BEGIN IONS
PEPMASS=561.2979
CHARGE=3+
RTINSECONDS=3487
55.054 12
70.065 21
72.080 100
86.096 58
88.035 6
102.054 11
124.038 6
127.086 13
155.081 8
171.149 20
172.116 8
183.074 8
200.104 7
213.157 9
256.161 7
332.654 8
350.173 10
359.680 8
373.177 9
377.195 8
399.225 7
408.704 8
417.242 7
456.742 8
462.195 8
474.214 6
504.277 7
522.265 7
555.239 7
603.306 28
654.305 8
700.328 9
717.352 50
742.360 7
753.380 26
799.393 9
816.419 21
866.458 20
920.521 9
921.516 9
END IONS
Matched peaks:
417.242,y3 +EIR
603.306,y5 +GE
717.352,y6 +N
816.419,y7 +V
408.704,y7++
742.360,y14++
256.161,b3 +VVG
654.305,b7
753.380,b8 +V
866.458,b9 +I
399.225,y3-H2O
700.328,y6-NH3
350.173,y6-H2O++
799.393,y7-NH3
456.742,y8-NH3++
171.149,a2
127.086,int(GP-CO)
155.081,int(GP)
213.157,int(VI)
70.065,Imm-P
72.080,Imm-V
86.096,Imm-L/I
102.054,Imm-E
Putative peptide: VVGPDGEVIVNGEEIR
Conf.: 0.99
PTMs: none | Formula: C72H120N20O26 | Precursor mass error: +2.1 ppm | Share of listed intensity explained: 78% | Backbone bonds with an ion: 8 of 15 | Source protein: Cytochrome B (norB, I3R6L7) | Taxon: Haloferax mediterranei

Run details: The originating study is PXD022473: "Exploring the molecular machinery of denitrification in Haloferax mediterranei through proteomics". Organism(s): Haloferax mediterranei ATCC 33500. Membrane pellet solubilised with Triton X-100, enriched by DEAE-Sepharose then Q-Sepharose; TCA precipitation, reduction, alkylation, trypsin in-solution digestion, C18 desalting; Agilent 1290 LC with AdvanceBio peptide mapping column, 6550 QTOF, positive ESI, Auto MS/MS top 20. Conditions of this sample: strain: R-4 (ATCC 33500); material: membrane fraction (detergent micelles); genotype: wild type; treatment: anaerobic with 50 mM nitrate (denitrifying); time: 6 days anaerobic incubation; medium: 20% salt water with 0.5% yeast extract; extract: Triton X-100 solubilised membrane proteins; method: reversed-phase peptide LC, positive ESI QTOF, Auto MS/MS. Enzymatic digestion was performed using trypsin. MS/MS fragmentation: CID.